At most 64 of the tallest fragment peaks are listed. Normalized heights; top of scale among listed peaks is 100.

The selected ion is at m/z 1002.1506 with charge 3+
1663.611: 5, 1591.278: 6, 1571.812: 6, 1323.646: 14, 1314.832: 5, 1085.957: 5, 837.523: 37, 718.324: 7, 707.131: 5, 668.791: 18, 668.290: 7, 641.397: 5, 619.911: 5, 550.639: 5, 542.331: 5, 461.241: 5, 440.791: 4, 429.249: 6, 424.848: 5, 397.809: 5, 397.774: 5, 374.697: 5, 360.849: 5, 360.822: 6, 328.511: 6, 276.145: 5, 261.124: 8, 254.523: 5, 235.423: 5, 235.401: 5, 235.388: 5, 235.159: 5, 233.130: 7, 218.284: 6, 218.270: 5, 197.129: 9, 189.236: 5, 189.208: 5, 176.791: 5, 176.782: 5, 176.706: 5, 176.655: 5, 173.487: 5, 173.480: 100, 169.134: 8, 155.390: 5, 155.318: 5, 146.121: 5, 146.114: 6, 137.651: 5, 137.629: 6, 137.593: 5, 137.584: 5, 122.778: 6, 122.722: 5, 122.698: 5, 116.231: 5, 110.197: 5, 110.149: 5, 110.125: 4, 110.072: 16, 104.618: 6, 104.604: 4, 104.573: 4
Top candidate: VPYTGDMDTFAHVVQSC[Carbamidomethyl]C[Carbamidomethyl]VPVVIAGGPK, 90%
Precursor mass error: +0.2 ppm
Share of listed intensity explained: 20%
Bond coverage: 7 of 27
Protein's organism: Nitratidesulfovibrio vulgaris
Neutral mass: 3003.430 Da
Fragment matches:
* 110.07 = imm(H)
* 169.13 = a2
* 197.13 = b2
* 429.25 = y5
* 461.24 = b4
* 542.33 = y6
* 641.40 = y7
* 668.29 = b12++
* 837.52 = y9

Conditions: Sampled organism(s): Nitratidesulfovibrio vulgaris str. Hildenborough. Recorded for this sample: strain: Hildenborough DSM 644; material: whole cell pellet; treatment: no sulfamethoxazole; dose: 0 µM; medium: hydrogen, acetate, sulfate; time: day 31, late stationary phase; extract: tryptic digest of crude extract. Peptides were generated by digestion with trypsin. The instrument was Orbitrap Fusion, and the fragmentation method was HCD.